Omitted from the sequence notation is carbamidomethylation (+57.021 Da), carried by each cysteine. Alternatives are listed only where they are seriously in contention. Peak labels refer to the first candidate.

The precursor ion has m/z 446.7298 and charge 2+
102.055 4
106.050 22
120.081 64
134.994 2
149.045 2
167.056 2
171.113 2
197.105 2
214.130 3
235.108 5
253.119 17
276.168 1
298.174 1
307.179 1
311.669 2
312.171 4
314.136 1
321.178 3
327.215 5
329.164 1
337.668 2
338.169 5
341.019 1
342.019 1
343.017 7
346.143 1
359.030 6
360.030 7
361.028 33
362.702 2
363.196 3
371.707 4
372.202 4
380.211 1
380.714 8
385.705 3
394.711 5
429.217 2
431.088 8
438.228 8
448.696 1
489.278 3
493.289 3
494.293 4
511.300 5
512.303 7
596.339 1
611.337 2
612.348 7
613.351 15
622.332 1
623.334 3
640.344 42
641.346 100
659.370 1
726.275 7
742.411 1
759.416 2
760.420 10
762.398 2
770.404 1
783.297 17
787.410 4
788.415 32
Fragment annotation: 106.050 y1 | 253.119 y2 | 214.130 b2 | 327.215 b3 | 511.300 b5 | 640.344 b6 | 787.410 b7 | 235.108 y2-H2O | 197.105 b2-NH3 | 493.289 b5-H2O | 622.332 b6-H2O | 311.669 b6-H2O²⁺ | 612.348 a6 | 759.416 a7 | 314.136 PSE internal | 102.055 Imm-E | 120.081 Imm-F
Possible sequences:
  GRLPSEFS - 0.98
Modified residues: none | Calculated monoisotopic mass: 891.4450 Da | Precursor mass error: +0.0 ppm | Matched intensity: 36% | Backbone bonds with an ion: 5 of 7 | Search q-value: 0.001 | Protein match: Semenogelin-1 (SEMG1, P04279) | Position in protein: 30-37 | Organism: Homo sapiens | Order taken from the database: G1-R2, P4-S5

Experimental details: The material is from Homo sapiens. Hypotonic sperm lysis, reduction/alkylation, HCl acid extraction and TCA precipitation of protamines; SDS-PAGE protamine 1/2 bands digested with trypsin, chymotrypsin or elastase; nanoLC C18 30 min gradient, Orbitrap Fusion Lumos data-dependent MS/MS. The sample: material: sperm; extract: acid-extracted protamines, gel bands of protamine 1 and 2. Enzyme: trypsin. The instrument used was Orbitrap Fusion Lumos.